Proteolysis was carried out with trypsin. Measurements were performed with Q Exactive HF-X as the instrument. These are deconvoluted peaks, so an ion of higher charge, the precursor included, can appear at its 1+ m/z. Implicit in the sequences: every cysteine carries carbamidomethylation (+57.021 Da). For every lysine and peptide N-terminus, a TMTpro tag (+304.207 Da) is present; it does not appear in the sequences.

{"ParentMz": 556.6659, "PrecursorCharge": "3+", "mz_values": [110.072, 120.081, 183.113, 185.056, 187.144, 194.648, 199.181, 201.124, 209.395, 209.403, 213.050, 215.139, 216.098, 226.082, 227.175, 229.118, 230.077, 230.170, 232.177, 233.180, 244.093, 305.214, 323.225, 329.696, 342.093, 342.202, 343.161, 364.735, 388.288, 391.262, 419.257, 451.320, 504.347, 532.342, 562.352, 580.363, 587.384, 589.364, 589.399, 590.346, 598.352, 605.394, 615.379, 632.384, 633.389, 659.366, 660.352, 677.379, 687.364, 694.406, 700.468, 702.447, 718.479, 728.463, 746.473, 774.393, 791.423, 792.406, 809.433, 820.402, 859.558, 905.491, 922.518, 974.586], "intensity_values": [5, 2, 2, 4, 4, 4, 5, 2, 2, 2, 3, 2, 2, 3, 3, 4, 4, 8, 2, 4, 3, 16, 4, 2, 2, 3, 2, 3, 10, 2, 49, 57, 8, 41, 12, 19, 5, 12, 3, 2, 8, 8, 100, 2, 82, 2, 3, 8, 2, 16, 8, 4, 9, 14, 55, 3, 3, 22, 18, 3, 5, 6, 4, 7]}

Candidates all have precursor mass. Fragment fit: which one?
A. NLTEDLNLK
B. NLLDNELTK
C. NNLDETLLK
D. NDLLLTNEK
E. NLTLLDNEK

Choose E, NLTLLDNEK.

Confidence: 99%
Marked peaks: y1 = 451.320, y2 = 580.363, y3 = 694.406, y4 = 809.433, y5 = 922.518, b1 = 419.257, b2 = 532.342, b3 = 633.389, b4 = 746.473, b5 = 859.558, b6 = 974.586, y2-H2O = 562.352, y3-NH3 = 677.379, y4-H2O = 791.423, y4-NH3 = 792.406, y5-NH3 = 905.491, b3-H2O = 615.379, b4-H2O = 728.463, a1 = 391.262, a2 = 504.347, a3 = 605.394, a4 = 718.479, int. LT-CO = 187.144, int. LL-CO = 199.181, int. LD-CO = 201.124, int. LT = 215.139, int. NE-CO = 216.098, int. NE-H2O = 226.082, int. LL = 227.175, int. LD = 229.118, int. DN = 230.077, int. NE = 244.093, int. LLD = 342.202, int. LDN = 343.161, tag ion = 305.214